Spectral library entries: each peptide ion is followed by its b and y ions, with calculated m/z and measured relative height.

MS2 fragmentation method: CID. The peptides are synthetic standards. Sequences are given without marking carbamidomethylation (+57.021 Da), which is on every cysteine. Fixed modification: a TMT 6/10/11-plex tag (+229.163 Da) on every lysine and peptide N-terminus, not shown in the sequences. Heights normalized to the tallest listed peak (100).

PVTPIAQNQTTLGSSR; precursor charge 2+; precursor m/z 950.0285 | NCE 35
BEGIN PEAKS
327.223 | 1 b1
349.183 | 2 y3
406.204 | 3 y4
425.225 | 2 y8++
426.291 | 34 b2
482.246 | 2 y9++
519.289 | 4 y5
527.339 | 48 b3
581.794 | 2 y11++
620.336 | 4 y6
624.392 | 1 b4
721.384 | 7 y7
737.476 | 23 b5
786.921 | 2 y15++
808.513 | 16 b6
849.442 | 10 y8
936.572 | 10 b7
963.485 | 11 y9
1050.615 | 9 b8
1091.544 | 7 y10
1162.581 | 26 y11
1178.673 | 9 b9
1275.665 | 5 y12
1279.721 | 4 b10
1372.718 | 100 y13
1380.768 | 4 b11
1473.766 | 28 y14
1493.853 | 4 b12
1550.874 | 1 b13
1572.834 | 6 y15
1637.906 | 1 b14
1724.938 | 6 b15
END PEAKS

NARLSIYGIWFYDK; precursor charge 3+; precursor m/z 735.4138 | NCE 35
BEGIN PEAKS
376.276 | 60 y1
386.237 | 4 b5++
491.303 | 24 y2
494.260 | 2 y5++
524.311 | 9 b7++
552.822 | 40 b8++
571.351 | 7 b3
609.364 | 58 b9++
654.366 | 69 y3
660.845 | 44 y8++
684.435 | 9 b4
702.404 | 100 b10++
717.387 | 47 y9++
760.903 | 2 y10++
771.467 | 2 b5
775.938 | 60 b11++
801.434 | 53 y4
857.469 | 27 b12++
884.552 | 7 b6
914.983 | 82 b13++
931.014 | 9 y13++
987.514 | 40 y5
1047.615 | 4 b7
1100.598 | 2 y6
1104.636 | 16 b8
1157.619 | 4 y7
1217.720 | 22 b9
1320.683 | 2 y8
1403.800 | 4 b10
END PEAKS

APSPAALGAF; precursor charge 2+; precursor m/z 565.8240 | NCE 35
BEGIN PEAKS
237.123 | 20 y2
294.145 | 40 y3
407.229 | 40 y4
478.266 | 60 y5
485.292 | 40 b3
549.303 | 40 y6
653.382 | 20 b5
724.419 | 80 b6
733.388 | 20 y8
837.503 | 100 b7
894.525 | 20 b8
END PEAKS

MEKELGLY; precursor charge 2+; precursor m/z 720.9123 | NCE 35
BEGIN PEAKS
361.211 | 4 b1
488.781 | 44 b4++
490.253 | 9 b2
545.323 | 33 b5++
573.833 | 91 b6++
630.375 | 100 b7++
847.511 | 1 b3
951.571 | 11 y6
976.554 | 3 b4
1080.614 | 7 y7
1089.638 | 2 b5
1146.659 | 3 b6
END PEAKS

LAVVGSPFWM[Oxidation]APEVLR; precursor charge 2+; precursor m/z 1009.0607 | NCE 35
BEGIN PEAKS
343.254 | 33 b1
414.291 | 75 b2
513.360 | 100 b3
612.428 | 58 b4
613.367 | 33 y5
669.450 | 42 b5
684.404 | 25 y6
756.482 | 67 b6
1017.519 | 8 y8
1186.682 | 17 b9
1261.640 | 58 y10
1333.718 | 17 b10
1348.672 | 17 y11
1404.755 | 33 b11
1405.693 | 75 y12
1504.762 | 42 y13
1603.830 | 17 y14
1630.850 | 8 b13
1674.867 | 25 y15
END PEAKS

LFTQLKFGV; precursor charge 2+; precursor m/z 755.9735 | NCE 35
BEGIN PEAKS
343.254 | 24 b1
490.323 | 17 b2
591.370 | 11 b3
595.389 | 100 b6++
668.923 | 67 b7++
679.434 | 25 y4
697.434 | 45 b8++
719.429 | 18 b4
792.518 | 15 y5
832.513 | 15 b5
920.577 | 12 y6
1021.624 | 24 y7
1168.693 | 36 y8
1189.771 | 1 b6
1336.839 | 3 b7
END PEAKS

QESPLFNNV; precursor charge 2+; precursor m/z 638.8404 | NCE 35
BEGIN PEAKS
232.129 | 14 y2
346.172 | 28 y3
358.229 | 3 b1
487.271 | 25 b2
493.241 | 39 y4
574.303 | 86 b3
606.325 | 8 y5
703.377 | 47 y6
784.440 | 100 b5
790.409 | 11 y7
931.509 | 97 b6
1045.552 | 36 b7
END PEAKS

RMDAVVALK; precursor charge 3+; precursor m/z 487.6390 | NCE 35
BEGIN PEAKS
193.639 | 3 b1++
245.184 | 3 y2++
280.702 | 14 y3++
316.673 | 100 b3++
330.236 | 2 y4++
352.192 | 26 b4++
376.276 | 45 y1
386.271 | 2 b1
401.726 | 52 b5++
415.289 | 1 y6++
451.260 | 62 b6++
472.803 | 9 y7++
543.321 | 22 b8++
560.397 | 54 y3
632.339 | 2 b3
659.465 | 22 y4
703.376 | 3 b4
758.534 | 6 y5
802.444 | 12 b5
829.571 | 29 y6
901.513 | 5 b6
972.550 | 4 b7
END PEAKS

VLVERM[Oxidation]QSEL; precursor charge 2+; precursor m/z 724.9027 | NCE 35
BEGIN PEAKS
329.239 | 37 b1
348.177 | 1 y3
413.771 | 15 b5++
442.323 | 30 b2
487.289 | 13 b6++
541.391 | 27 b3
551.318 | 10 b7++
560.787 | 3 y9++
594.834 | 21 b8++
623.271 | 8 y5
659.355 | 100 b9++
670.434 | 45 b4
779.372 | 18 y6
826.535 | 13 b5
908.414 | 17 y7
973.570 | 4 b6
1007.483 | 20 y8
1101.629 | 3 b7
1120.567 | 44 y9
1188.661 | 3 b8
END PEAKS

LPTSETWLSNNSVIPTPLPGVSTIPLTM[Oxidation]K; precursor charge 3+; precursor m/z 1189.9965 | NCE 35
BEGIN PEAKS
343.254 | 1 b1
376.276 | 2 y1
417.751 | 1 y5++
523.311 | 1 y2
541.355 | 1 b3
624.359 | 2 y3
694.905 | 15 y11++
737.443 | 3 y4
757.429 | 3 b5
799.973 | 10 y13++
834.496 | 44 y5
850.497 | 2 y14++
858.477 | 5 b6
899.023 | 100 y15++
947.580 | 6 y6
955.565 | 62 y16++
1005.100 | 2 y17++
1044.556 | 9 b7
1048.627 | 7 y7
1105.637 | 4 y19++
1135.659 | 23 y8
1157.640 | 32 b8
1162.658 | 5 y20++
1206.174 | 3 y21++
1234.728 | 2 y9
1244.672 | 3 b9
1262.717 | 3 y22++
1291.749 | 1 y10
1358.715 | 14 b10
1388.802 | 26 y11
1406.280 | 1 y24++
1472.758 | 4 b11
1501.886 | 2 y12
1559.790 | 2 b12
1598.939 | 5 y13
1613.368 | 1 y28++
1658.859 | 18 b13
1771.943 | 40 b14
1797.039 | 19 y15
1910.123 | 2 y16
1970.043 | 4 b16
END PEAKS

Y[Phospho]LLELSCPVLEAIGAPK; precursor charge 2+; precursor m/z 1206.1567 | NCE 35
BEGIN PEAKS
376.276 | 11 y1
473.200 | 100 b1
544.366 | 6 y3
586.284 | 13 b2
601.387 | 45 y4
612.382 | 1 y10++
692.397 | 2 y11++
699.368 | 18 b3
714.471 | 19 y5
785.508 | 24 y6
792.455 | 2 y13++
828.411 | 41 b4
913.518 | 7 y15++
914.551 | 25 y7
941.495 | 53 b5
1027.635 | 23 y8
1028.527 | 11 b6
1126.703 | 23 y9
1188.557 | 38 b7
1223.756 | 51 y10
1285.610 | 3 b8
1383.787 | 26 y11
1384.678 | 35 b9
1470.819 | 36 y12
1497.763 | 10 b10
1583.903 | 19 y13
1626.805 | 28 b11
1697.842 | 20 b12
1712.945 | 10 y14
1810.926 | 28 b13
1826.030 | 7 y15
1867.948 | 6 b14
1938.985 | 50 b15
END PEAKS